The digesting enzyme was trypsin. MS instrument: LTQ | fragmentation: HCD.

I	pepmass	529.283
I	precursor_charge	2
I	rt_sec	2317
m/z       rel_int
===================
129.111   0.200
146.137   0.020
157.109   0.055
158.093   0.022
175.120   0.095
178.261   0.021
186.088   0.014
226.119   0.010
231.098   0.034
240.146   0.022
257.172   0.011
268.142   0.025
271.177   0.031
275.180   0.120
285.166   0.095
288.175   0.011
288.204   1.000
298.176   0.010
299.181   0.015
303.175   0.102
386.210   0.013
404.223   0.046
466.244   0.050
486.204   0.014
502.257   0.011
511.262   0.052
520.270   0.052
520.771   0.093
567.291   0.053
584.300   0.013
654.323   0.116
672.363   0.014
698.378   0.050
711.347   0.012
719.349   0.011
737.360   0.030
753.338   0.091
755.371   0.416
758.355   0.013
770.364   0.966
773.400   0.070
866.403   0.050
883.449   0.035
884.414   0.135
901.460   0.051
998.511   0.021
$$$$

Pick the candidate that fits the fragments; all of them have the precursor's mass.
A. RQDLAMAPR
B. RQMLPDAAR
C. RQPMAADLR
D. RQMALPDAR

Best fit: C
Series b and y, matched ions: 5 for A, 5 for B, 8 for C and 5 for D.

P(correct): 99%
Assigned peaks: 175.12 [y1], 288.20 [y2], 773.40 [y7], 901.46 [y8], 285.17 [b2], 584.30 [b5], 770.36 [b7], 883.45 [b8], 157.11 [y1-H2O], 158.09 [y1-NH3], 271.18 [y2-NH3], 268.14 [b2-NH3], 753.34 [b7-NH3], 257.17 [a2], 520.77 [parent-NH3++], 226.12 [int. QP], 486.20 [int. PMAAD]